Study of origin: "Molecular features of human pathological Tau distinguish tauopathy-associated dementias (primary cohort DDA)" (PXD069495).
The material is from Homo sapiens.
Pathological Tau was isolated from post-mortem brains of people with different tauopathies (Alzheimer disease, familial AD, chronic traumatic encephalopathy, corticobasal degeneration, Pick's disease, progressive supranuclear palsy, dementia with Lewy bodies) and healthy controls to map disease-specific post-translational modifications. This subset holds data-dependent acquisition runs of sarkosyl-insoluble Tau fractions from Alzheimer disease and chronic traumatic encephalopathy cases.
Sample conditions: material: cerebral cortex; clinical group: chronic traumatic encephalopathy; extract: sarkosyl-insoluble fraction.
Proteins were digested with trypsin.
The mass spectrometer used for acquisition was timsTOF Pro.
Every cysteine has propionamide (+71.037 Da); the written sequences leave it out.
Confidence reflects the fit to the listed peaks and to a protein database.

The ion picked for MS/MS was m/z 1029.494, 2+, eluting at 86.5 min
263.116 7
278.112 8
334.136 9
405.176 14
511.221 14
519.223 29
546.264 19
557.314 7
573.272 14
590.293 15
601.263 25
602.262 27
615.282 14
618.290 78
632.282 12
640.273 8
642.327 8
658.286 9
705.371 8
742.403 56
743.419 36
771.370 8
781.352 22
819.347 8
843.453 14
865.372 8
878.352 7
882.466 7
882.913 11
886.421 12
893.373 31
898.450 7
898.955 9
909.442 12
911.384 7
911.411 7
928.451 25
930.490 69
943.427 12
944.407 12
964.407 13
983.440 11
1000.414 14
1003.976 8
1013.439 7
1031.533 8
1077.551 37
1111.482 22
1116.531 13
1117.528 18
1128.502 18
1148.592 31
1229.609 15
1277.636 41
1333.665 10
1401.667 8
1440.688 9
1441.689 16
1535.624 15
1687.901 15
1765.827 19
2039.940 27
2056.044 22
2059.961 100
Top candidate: DFAANVYEAFSTPQQLEK
Conf.: secure, 99%
PTMs: none | Chemical formula: C93H136N22O31 | Source protein: Peroxisomal biogenesis factor 3 (PEX3, P56589) | Protein's organism: Homo sapiens | Residues the ladder does not order: D1-F2, P13-K18
Fragment matches: {"b3": 334.14, "b4": 405.18, "internal YEAF": 511.22, "b5": 519.22, "a6": 590.29, "b6-17": 601.26, "b6": 618.29, "y6": 742.40, "b7": 781.35, "y7": 843.45, "b8-17": 893.37, "y16^2": 898.45, "y16^2+i": 898.96, "y8": 930.49, "b9-17": 964.41, "y9": 1077.55, "b10-17": 1111.48, "b10": 1128.50, "y10": 1148.59, "y11": 1277.64, "y12": 1440.69, "b16-17": 1765.83}